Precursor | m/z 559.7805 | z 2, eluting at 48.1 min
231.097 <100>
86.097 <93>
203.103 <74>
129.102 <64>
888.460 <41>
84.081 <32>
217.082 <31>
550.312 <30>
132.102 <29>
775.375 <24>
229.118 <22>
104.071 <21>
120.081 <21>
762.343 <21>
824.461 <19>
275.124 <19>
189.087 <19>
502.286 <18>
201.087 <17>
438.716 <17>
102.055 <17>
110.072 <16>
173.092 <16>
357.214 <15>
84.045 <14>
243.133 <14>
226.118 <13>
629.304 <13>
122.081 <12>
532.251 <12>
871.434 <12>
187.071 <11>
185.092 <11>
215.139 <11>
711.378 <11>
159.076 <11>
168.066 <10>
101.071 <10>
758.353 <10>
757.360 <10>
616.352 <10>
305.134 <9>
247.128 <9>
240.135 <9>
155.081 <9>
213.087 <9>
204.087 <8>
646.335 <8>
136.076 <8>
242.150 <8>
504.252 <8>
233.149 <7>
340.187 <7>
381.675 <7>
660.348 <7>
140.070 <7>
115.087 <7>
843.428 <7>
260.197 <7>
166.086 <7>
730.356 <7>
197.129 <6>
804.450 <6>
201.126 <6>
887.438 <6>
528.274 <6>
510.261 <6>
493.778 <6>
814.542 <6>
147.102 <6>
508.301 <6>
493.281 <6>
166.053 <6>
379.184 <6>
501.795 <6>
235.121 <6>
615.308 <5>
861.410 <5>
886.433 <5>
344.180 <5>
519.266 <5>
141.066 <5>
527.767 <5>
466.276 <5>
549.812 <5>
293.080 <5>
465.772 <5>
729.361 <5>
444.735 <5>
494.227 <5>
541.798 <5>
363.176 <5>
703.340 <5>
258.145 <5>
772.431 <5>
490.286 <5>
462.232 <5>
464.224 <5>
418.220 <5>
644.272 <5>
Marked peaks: 132.102 (y1), 357.214 (y3), 504.252 (y4), 660.348 (y5), 775.375 (y6), 888.460 (y7), 444.735 (y7²⁺), 231.097 (b2), 344.180 (b3), 615.308 (b5), 762.343 (b6), 381.675 (b6²⁺), 494.227 (b8²⁺), 242.150 (y2-H2O), 243.133 (y2-NH3), 340.187 (y3-NH3), 711.378 (y6-CH4SO), 757.360 (y6-H2O), 758.353 (y6-NH3), 379.184 (y6-H2O²⁺), 824.461 (y7-CH4SO), 871.434 (y7-NH3), 213.087 (b2-H2O), 203.103 (a2), 532.251 (internal-IDRM[Oxidation]), 84.045 (immonium E-H2O), 86.097 (immonium L/I), 101.071 (immonium Q), 102.055 (immonium E)
Possible identities:
#1 TEIDRM[Oxidation]PQL | 99%
Mods: oxidation on M6
Error: +2.4 ppm
Explained intensity: 45%
From protein: Conserved oligomeric Golgi complex subunit 7 (COG7, P83436)
Neutral mass: 1117.546 Da
Order taken from the database: T1-E2, P7-Q8

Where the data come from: Organism of origin: Homo sapiens. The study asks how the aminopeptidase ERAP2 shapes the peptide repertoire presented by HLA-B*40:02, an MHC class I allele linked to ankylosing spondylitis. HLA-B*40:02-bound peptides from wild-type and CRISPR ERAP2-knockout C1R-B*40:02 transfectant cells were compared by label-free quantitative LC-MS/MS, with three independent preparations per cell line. Sample details: strain: HMy2.C1R transfected with HLA-B*40:02; material: B lymphoblastoid cells; extract: HLA class I-bound peptides (W6/32 immunoaffinity, acid elution). Protease: none. Recorded with HCD fragmentation (instrument: Q Exactive).